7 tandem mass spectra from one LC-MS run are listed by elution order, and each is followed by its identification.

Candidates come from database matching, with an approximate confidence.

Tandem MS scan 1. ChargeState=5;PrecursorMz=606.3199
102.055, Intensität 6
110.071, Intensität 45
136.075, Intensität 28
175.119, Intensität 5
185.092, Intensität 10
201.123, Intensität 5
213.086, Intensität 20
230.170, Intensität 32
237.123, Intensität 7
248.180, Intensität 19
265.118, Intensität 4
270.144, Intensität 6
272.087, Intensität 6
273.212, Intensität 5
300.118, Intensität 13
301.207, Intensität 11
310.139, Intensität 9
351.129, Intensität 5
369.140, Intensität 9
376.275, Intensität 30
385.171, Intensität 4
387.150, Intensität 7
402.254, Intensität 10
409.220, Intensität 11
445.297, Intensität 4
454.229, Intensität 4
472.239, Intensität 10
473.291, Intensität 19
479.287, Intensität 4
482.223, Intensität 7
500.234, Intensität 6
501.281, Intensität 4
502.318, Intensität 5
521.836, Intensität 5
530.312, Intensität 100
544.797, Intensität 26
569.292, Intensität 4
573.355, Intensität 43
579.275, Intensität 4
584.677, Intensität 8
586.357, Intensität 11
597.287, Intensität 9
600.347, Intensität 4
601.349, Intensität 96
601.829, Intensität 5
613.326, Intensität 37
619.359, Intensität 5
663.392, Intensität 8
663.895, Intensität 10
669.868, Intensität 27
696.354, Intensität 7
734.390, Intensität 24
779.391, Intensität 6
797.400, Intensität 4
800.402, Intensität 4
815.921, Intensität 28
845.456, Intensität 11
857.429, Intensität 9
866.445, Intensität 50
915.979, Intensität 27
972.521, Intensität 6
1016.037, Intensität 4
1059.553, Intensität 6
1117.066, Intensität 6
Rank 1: [+229.1629]-ATAGAPPDSSLVTYELHSRPEQDK[+229.1629], 99%
Bond coverage: 20 of 23
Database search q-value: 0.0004
Source protein: Dynactin subunit 2 (Dctn2, Q99KJ8)
Organism: Mus musculus
Residues the ladder does not order: P20-E21, Q22-D23
Peaks accounted for:
| m/z | ion |
|---|---|
| 102.055 | immonium E |
| 110.071 | immonium H |
| 136.075 | immonium Y |
| 185.092 | PD-CO internal |
| 201.123 | SL internal |
| 213.086 | PD internal |
| 230.170 | intact tag |
| 237.123 | TY-CO internal |
| 265.118 | TY internal |
| 273.212 | a1 |
| 300.118 | PDS internal |
| 301.207 | b1 |
| 310.139 | PPD internal |
| 376.275 | y1 |
| 387.150 | PDSS internal |
| 402.254 | b2 |
| 409.220 | y8+++ |
| 445.297 | a3 |
| 473.291 | b3 |
| 500.234 | PDSSL internal |
| 501.281 | y6++ |
| 502.318 | a4 |
| 530.312 | b4 |
| 544.797 | y7++ |
| 573.355 | a5 |
| 597.287 | PPDSSL internal |
| 601.349 | b5 |
| 613.326 | y8++ |
| 619.359 | y3 |
| 669.868 | y9++ |
| 734.390 | y10++ |
| 815.921 | y11++ |
| 845.456 | y5 |
| 866.445 | y12++ |
| 915.979 | y13++ |
| 972.521 | y14++ |
| 1016.037 | y15++ |
| 1059.553 | y16++ |
| 1117.066 | y17++ |

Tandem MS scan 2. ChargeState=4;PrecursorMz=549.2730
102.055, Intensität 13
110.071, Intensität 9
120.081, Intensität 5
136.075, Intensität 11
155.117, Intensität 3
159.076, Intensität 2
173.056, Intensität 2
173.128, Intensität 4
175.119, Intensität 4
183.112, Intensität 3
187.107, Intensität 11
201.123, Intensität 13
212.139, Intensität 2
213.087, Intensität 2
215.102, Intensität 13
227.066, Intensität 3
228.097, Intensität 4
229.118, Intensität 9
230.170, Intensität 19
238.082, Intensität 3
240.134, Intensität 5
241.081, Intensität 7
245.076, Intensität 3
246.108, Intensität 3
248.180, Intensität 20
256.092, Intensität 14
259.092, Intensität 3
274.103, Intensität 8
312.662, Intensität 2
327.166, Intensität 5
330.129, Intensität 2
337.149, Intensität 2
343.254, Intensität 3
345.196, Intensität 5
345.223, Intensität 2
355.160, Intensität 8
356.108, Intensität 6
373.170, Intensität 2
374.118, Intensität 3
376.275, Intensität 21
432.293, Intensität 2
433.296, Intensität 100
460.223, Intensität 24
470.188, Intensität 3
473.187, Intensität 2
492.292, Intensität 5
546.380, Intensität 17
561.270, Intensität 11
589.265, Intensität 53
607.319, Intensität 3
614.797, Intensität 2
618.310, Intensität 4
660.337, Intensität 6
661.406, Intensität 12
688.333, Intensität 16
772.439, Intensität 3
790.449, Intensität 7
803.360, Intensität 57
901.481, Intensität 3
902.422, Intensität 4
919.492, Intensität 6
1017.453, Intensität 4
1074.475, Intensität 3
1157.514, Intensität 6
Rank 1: [+229.1629]-DDEVDDGNGSDILM[+15.9949]PK[+229.1629], 90%
Bond coverage: 6 of 15
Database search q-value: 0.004
Source protein: DNA (cytosine-5)-methyltransferase 3B (Dnmt3b, O88509)
Organism: Mus musculus
Residues the ladder does not order: D6-P15
Peaks accounted for:
| m/z | ion |
|---|---|
| 102.055 | immonium E |
| 230.170 | intact tag |
| 330.129 | VDD internal |
| 345.196 | b1 |
| 373.170 | GSDI internal |
| 376.275 | y1 |
| 460.223 | b2 |
| 561.270 | a3 |
| 589.265 | b3 |
| 660.337 | a4 |
| 688.333 | b4 |
| 803.360 | b5 |

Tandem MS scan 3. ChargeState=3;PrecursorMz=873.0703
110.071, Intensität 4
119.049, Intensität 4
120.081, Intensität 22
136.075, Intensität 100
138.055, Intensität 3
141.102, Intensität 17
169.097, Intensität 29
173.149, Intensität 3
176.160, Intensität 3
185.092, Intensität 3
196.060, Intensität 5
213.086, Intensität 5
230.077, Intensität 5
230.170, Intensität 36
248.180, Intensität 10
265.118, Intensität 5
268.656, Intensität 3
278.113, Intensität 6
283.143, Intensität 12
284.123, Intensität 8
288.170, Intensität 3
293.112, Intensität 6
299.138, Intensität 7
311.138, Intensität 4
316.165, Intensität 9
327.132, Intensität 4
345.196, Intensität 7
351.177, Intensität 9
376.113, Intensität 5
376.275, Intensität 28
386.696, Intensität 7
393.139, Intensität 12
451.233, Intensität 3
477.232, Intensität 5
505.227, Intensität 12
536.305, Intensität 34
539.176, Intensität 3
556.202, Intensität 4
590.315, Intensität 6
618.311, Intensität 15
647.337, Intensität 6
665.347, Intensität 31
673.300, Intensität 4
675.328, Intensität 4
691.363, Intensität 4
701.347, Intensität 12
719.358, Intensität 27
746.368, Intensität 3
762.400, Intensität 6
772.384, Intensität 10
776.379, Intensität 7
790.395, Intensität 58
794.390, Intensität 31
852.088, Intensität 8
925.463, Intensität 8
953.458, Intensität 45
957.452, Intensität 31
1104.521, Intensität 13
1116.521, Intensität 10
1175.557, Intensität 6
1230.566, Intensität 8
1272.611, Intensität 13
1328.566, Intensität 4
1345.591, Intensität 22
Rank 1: [+229.1629]-DC[+57.0215]LTAYYNDPAFYEEC[+57.0215]K[+229.1629], 99%
Bond coverage: 16 of 16
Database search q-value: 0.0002
Source protein: COX assembly mitochondrial protein homolog (Cmc1, Q9CPZ8)
Organism: Mus musculus
Residues the ladder does not order: none
Peaks accounted for:
| m/z | ion |
|---|---|
| 120.081 | immonium F |
| 136.075 | immonium Y |
| 141.102 | PA-CO internal |
| 169.097 | PA internal |
| 185.092 | DP-CO internal |
| 213.086 | DP internal |
| 230.077 | ND internal |
| 230.170 | intact tag |
| 265.118 | YE-CO internal |
| 268.656 | y2++ |
| 278.113 | YN internal |
| 283.143 | FY-CO internal |
| 284.123 | DPA internal |
| 293.112 | YE internal |
| 299.138 | YY-CO internal |
| 311.138 | FY internal |
| 316.165 | PAF internal |
| 327.132 | YY internal |
| 345.196 | b1 |
| 376.275 | y1 |
| 393.139 | YND internal |
| 477.232 | a2 |
| 505.227 | b2 |
| 536.305 | y2 |
| 556.202 | YYND internal |
| 590.315 | a3 |
| 618.311 | b3 |
| 647.337 | y3-H2O |
| 665.347 | y3 |
| 691.363 | a4 |
| 701.347 | b4-H2O |
| 719.358 | b4 |
| 762.400 | a5 |
| 772.384 | b5-H2O |
| 776.379 | y4-H2O |
| 790.395 | b5 |
| 794.390 | y4 |
| 925.463 | a6 |
| 953.458 | b6 |
| 957.452 | y5 |
| 1104.521 | y6 |
| 1116.521 | b7 |
| 1175.557 | y7 |
| 1230.566 | b8 |
| 1272.611 | y8 |
| 1328.566 | b9-NH3 |
| 1345.591 | b9 |

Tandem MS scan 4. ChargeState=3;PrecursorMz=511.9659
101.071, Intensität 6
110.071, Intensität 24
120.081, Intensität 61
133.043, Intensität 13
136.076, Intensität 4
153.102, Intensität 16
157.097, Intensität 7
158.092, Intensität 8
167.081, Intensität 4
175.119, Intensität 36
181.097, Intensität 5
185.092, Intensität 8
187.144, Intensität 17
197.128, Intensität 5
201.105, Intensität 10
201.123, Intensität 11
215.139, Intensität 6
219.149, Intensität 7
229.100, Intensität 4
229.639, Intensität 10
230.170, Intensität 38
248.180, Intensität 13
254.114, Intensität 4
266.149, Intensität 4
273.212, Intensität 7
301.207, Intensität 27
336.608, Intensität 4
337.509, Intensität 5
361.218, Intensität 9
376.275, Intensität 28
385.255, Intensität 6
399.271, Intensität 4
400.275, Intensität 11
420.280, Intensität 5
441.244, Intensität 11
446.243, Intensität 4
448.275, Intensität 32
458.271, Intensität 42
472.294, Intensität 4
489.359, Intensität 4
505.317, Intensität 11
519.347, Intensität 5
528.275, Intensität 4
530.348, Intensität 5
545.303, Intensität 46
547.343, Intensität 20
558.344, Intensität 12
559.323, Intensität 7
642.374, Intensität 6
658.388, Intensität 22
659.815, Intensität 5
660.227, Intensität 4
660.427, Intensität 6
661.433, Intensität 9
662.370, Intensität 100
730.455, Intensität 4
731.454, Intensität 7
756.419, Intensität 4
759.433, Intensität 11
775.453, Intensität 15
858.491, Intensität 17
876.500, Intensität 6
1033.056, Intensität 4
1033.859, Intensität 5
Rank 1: [+229.1629]-AFVDLTLSPSVR, 99%
Bond coverage: 10 of 11
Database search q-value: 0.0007
Source protein: Solute carrier family 12 member 9 (Slc12a9, Q99MR3)
Organism: Mus musculus
Residues the ladder does not order: S10-V11
Peaks accounted for:
| m/z | ion |
|---|---|
| 120.081 | immonium F |
| 157.097 | SP-CO internal |
| 158.092 | y1-NH3 |
| 167.081 | SP-H2O internal |
| 175.119 | y1 |
| 185.092 | SP internal |
| 187.144 | LT-CO internal |
| 197.128 | LT-H2O internal |
| 201.123 | LS internal |
| 215.139 | LT internal |
| 229.639 | y4++ |
| 230.170 | intact tag |
| 273.212 | a1 |
| 301.207 | b1 |
| 361.218 | y3 |
| 420.280 | a2 |
| 441.244 | y4-NH3 |
| 448.275 | b2 |
| 458.271 | y4 |
| 519.347 | a3 |
| 528.275 | y5-NH3 |
| 545.303 | y5 |
| 547.343 | b3 |
| 658.388 | y6 |
| 662.370 | b4 |
| 759.433 | y7 |
| 775.453 | b5 |
| 858.491 | b6-H2O |
| 876.500 | b6 |

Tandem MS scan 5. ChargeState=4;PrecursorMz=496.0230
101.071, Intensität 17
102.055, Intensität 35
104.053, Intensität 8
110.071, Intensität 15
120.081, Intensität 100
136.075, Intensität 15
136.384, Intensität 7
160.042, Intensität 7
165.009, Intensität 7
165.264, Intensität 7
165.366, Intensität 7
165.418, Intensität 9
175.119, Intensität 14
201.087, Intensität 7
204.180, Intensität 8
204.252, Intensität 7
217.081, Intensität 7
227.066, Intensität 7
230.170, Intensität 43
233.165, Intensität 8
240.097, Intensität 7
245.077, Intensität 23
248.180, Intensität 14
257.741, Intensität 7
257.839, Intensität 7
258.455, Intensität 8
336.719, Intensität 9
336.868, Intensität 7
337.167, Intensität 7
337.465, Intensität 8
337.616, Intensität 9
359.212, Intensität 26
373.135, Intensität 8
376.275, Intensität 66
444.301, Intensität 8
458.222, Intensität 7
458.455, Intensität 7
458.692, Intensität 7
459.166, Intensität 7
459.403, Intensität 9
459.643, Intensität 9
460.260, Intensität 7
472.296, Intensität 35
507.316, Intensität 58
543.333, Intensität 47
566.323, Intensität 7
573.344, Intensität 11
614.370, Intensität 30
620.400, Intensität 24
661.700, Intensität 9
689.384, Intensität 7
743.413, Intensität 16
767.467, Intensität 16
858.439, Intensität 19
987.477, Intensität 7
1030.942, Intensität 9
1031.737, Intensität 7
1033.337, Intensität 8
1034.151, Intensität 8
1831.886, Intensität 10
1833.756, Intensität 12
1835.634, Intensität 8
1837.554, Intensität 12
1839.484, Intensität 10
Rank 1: [+229.1629]-ELAAEDEQVFLMK[+229.1629], 99%
Bond coverage: 11 of 12
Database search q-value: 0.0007
Source protein: Cytoplasmic dynein 1 light intermediate chain 2 (Dync1li2, Q6PDL0)
Organism: Mus musculus
Residues the ladder does not order: Q8-V9
Peaks accounted for:
| m/z | ion |
|---|---|
| 101.071 | immonium Q |
| 102.055 | immonium E |
| 104.053 | immonium M |
| 120.081 | immonium F |
| 201.087 | AE internal |
| 217.081 | ED-CO internal |
| 227.066 | ED-H2O internal |
| 230.170 | intact tag |
| 245.077 | ED internal |
| 359.212 | b1 |
| 373.135 | DEQ internal |
| 376.275 | y1 |
| 444.301 | a2 |
| 472.296 | b2 |
| 507.316 | y2 |
| 543.333 | b3 |
| 614.370 | b4 |
| 620.400 | y3 |
| 743.413 | b5 |
| 767.467 | y4 |
| 858.439 | b6 |
| 987.477 | b7 |

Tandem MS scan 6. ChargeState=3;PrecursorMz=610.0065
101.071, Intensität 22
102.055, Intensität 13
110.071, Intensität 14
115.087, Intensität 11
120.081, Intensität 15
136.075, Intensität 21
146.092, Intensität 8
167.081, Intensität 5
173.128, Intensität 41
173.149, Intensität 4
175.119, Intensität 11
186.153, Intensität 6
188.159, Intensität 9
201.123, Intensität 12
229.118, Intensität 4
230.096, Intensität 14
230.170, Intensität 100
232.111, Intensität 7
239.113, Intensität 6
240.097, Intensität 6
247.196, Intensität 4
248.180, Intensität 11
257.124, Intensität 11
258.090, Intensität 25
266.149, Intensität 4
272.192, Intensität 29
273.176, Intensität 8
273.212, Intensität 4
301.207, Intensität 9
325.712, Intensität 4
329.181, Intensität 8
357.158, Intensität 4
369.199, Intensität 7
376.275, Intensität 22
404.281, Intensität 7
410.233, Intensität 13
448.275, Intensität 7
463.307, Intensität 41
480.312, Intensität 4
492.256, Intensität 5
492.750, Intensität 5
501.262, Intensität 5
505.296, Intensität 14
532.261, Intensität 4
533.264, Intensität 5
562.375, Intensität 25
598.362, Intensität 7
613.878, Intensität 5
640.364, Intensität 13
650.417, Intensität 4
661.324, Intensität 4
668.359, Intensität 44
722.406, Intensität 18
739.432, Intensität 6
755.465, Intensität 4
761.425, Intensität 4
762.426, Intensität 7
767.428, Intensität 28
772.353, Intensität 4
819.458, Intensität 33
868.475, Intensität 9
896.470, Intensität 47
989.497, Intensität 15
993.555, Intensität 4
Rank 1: [+229.1629]-AFGYVEIPC[+57.0215]VSK[+229.1629], 99%
Bond coverage: 11 of 11
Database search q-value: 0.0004
Source protein: Phosphopantothenoylcysteine decarboxylase (Ppcdc, Q8BZB2)
Organism: Mus musculus
Residues the ladder does not order: none
Peaks accounted for:
| m/z | ion |
|---|---|
| 102.055 | immonium E |
| 120.081 | immonium F |
| 136.075 | immonium Y |
| 201.123 | VE-CO internal |
| 229.118 | VE internal |
| 230.096 | PC[+57.0215]-CO internal |
| 230.170 | intact tag |
| 258.090 | PC[+57.0215] internal |
| 273.176 | y3-NH3++ |
| 273.212 | a1 |
| 301.207 | b1 |
| 357.158 | PC[+57.0215]V internal |
| 376.275 | y1 |
| 410.233 | y5++ |
| 448.275 | b2 |
| 463.307 | y2 |
| 505.296 | b3 |
| 562.375 | y3 |
| 640.364 | a4 |
| 668.359 | b4 |
| 722.406 | y4 |
| 739.432 | a5 |
| 767.428 | b5 |
| 819.458 | y5 |
| 868.475 | a6 |
| 896.470 | b6 |

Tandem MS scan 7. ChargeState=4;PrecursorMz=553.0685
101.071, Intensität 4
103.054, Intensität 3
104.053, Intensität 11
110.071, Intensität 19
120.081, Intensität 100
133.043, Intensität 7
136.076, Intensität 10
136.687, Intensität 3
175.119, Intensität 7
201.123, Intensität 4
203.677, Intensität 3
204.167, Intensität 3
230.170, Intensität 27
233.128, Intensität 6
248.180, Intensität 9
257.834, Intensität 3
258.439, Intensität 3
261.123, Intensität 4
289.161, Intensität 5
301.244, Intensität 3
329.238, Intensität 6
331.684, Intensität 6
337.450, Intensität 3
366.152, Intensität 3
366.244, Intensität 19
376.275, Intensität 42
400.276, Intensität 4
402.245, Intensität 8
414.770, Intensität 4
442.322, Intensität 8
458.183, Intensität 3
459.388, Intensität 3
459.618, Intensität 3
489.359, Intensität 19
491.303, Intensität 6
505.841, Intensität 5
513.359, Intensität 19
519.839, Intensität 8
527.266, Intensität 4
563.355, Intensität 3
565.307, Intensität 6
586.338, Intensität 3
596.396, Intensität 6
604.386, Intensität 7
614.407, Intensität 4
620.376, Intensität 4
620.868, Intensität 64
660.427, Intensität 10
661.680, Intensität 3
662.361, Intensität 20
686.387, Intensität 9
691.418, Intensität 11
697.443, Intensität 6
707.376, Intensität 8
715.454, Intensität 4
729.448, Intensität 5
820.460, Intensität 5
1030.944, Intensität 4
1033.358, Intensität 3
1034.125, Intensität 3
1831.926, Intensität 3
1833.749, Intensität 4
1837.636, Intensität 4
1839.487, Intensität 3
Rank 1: [+229.1629]-SGK[+229.1629]PPISDMFSDLK[+229.1629], 99%
Bond coverage: 10 of 13
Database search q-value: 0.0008
Residues the ladder does not order: S1-K3, P5-I6
Peaks accounted for:
| m/z | ion |
|---|---|
| 104.053 | immonium M |
| 120.081 | immonium F |
| 201.123 | IS internal |
| 230.170 | intact tag |
| 366.244 | b3++ |
| 376.275 | y1 |
| 414.770 | b4++ |
| 489.359 | y2 |
| 519.839 | b6++ |
| 563.355 | b7++ |
| 604.386 | y3 |
| 620.868 | b8++ |
| 686.387 | b9++ |
| 691.418 | y4 |

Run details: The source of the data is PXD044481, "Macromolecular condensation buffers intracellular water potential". Taxon: Mus musculus. Sample conditions: material: primary lung fibroblasts; tmt channels: control, hypoosmotic, hyperosmotic, low temperature, high temperature (duplicates) mixed in one run. The peptides result from digestion with trypsin. Tandem mass spectra were obtained on Q Exactive by means of HCD fragmentation.